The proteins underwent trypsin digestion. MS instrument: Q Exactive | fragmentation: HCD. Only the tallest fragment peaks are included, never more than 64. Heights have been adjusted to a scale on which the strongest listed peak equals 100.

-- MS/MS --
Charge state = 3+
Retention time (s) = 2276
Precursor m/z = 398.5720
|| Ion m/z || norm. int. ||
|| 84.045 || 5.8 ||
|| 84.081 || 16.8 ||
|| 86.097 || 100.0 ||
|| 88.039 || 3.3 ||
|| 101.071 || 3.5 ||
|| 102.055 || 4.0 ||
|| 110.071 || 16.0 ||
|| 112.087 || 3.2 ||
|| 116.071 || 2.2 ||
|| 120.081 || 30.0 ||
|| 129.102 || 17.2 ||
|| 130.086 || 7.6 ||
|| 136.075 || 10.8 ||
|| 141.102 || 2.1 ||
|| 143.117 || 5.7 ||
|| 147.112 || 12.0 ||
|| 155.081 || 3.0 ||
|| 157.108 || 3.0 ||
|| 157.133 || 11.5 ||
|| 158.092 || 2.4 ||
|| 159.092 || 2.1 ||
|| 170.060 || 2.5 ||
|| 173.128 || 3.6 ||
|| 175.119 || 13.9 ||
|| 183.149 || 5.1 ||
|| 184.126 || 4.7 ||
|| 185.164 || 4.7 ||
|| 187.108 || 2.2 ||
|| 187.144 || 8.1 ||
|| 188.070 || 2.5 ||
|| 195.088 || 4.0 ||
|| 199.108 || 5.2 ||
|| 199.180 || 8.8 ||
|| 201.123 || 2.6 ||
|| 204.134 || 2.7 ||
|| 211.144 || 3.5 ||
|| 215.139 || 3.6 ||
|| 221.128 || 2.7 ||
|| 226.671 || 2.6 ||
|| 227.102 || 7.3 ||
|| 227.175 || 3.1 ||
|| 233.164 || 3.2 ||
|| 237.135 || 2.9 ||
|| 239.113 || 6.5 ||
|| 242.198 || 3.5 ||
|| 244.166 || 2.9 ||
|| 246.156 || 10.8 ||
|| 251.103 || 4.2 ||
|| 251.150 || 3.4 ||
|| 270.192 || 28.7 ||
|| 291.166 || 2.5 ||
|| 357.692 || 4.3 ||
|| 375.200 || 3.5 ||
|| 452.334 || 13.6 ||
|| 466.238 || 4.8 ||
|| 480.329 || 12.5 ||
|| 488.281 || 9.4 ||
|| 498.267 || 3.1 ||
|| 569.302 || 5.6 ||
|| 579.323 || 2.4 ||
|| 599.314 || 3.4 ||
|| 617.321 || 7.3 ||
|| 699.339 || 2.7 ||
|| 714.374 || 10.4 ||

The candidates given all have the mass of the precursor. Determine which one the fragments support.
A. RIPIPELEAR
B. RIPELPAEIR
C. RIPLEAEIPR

Answer: A
Counting the matched b and y ions gives 10 for A, 4 for B and 6 for C.

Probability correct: 0.99
Ion assignments: 84.045 [Imm-E-H2O] | 86.097 [Imm-L/I] | 102.055 [Imm-E] | 112.087 [Imm-R-NH3] | 157.108 [y(1)-H2O] | 158.092 [y(1)-NH3] | 175.119 [y(1)] | 183.149 [int. IP-CO] | 184.126 [b(3)(2+)] | 199.108 [int. PE-CO] | 211.144 [int. IP] | 227.102 [int. PE] | 242.198 [a(2)] | 246.156 [y(2)] | 270.192 [b(2)] | 357.692 [y(6)(2+)] | 375.200 [y(3)] | 452.334 [a(4)] | 480.329 [b(4)] | 488.281 [y(4)] | 599.314 [y(5)-H2O] | 617.321 [y(5)] | 714.374 [y(6)]